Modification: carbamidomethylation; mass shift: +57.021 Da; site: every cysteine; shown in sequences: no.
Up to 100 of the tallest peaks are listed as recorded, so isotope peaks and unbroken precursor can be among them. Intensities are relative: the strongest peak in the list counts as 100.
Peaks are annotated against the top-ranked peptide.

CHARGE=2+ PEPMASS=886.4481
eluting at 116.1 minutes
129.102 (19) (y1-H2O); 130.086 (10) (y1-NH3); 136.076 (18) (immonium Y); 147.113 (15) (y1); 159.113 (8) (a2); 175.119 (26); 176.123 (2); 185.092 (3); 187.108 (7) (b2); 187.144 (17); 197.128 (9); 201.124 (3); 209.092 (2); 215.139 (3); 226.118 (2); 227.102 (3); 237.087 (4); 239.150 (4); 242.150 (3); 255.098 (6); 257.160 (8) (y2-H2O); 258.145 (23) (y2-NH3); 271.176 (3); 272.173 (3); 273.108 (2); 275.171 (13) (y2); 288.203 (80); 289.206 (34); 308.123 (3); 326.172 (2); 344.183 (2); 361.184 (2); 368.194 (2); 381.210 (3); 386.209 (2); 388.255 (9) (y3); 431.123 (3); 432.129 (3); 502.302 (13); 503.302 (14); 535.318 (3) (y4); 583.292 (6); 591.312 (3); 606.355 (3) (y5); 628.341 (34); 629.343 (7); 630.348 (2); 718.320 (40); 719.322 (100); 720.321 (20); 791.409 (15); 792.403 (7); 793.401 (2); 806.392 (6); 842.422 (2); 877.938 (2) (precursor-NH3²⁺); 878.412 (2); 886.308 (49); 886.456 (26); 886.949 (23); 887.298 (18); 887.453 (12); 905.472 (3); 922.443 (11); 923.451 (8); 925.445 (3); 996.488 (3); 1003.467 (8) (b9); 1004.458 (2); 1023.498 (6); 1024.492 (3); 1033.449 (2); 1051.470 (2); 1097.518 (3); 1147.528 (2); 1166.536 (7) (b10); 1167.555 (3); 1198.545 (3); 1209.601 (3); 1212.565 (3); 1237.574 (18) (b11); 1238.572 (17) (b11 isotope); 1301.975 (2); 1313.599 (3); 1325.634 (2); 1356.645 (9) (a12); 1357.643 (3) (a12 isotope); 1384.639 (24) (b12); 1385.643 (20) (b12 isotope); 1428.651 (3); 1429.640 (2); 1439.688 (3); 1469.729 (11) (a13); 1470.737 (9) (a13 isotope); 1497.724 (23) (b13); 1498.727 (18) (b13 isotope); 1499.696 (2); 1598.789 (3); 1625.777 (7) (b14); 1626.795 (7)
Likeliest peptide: SVTDSIRDEYAFLQK (very strong)
Modifications: none | Calculated monoisotopic mass: 1770.8788 Da | Matched intensity: 30% | Cleavages seen: 7 of 14 | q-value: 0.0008 | Source protein: Dynamin-1-like protein (Dnm1l, Q8K1M6) | Protein positions: 257-271 | Taxon: Mus musculus | Precursor neutral mass: 1770.882 Da

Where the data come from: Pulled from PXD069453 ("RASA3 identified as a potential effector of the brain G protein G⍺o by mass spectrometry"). The origin of the sample is Mus musculus. Conditions of this sample: material: whole brain lysate immunoprecipitate; treatment: anti-Gαo IP, GTPγS; dose: 100 µM nucleotide; extract: gel plug in-gel tryptic digest. The sample was digested using trypsin. Setup: Q Exactive Plus, HCD.